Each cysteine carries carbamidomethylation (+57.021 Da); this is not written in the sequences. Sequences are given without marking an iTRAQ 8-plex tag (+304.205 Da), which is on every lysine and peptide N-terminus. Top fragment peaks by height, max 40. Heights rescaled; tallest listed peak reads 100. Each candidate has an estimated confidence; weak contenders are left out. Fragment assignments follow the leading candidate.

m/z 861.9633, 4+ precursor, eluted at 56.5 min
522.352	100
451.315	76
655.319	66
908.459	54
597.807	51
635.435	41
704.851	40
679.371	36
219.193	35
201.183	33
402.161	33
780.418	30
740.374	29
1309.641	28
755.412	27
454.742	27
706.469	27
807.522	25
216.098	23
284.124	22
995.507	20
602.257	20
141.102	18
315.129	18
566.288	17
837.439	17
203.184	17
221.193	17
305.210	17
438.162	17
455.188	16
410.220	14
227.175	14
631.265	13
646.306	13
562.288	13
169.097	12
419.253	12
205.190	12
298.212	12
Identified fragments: y1 +K 451.315; y2 +A 522.352; y3 +I 635.435; y4 +A 706.469; y5 +T 807.522; y12^2+ 755.412; b1 +N 419.253; b2 +M[+15.9949] 566.288; b3 +I 679.371; b4 +T 780.418; b5 +G 837.439; b7 +AS 995.507; internal PA-CO 141.102; internal PA 169.097; internal SQ 216.098; internal LI 227.175; internal PAD 284.124; internal ALI 298.212; internal QAD 315.129; internal SQAD 402.161; internal PADGN 455.188; internal PADGNF 602.257; tag ion 305.210
Ranked matches:
#1 NM[+15.9949]ITGASQADVALIMVPADGNFTTAIAK (prob. 0.90)
Elemental formula: C136[13C]14H250N38[15N]2O47S2 | Calculated monoisotopic mass: 3443.8254 Da | Mass error: -0.4 ppm | Intensity explained: 57% | Backbone bonds with an ion: 12 of 27 | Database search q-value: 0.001 | Observed mass: 3443.824 Da

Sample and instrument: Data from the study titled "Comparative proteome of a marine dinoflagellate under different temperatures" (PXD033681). Species of origin: Prorocentrum donghaiense. Proteolysis: trypsin. Mass spectrometer: Q Exactive. Fragmentation method: HCD.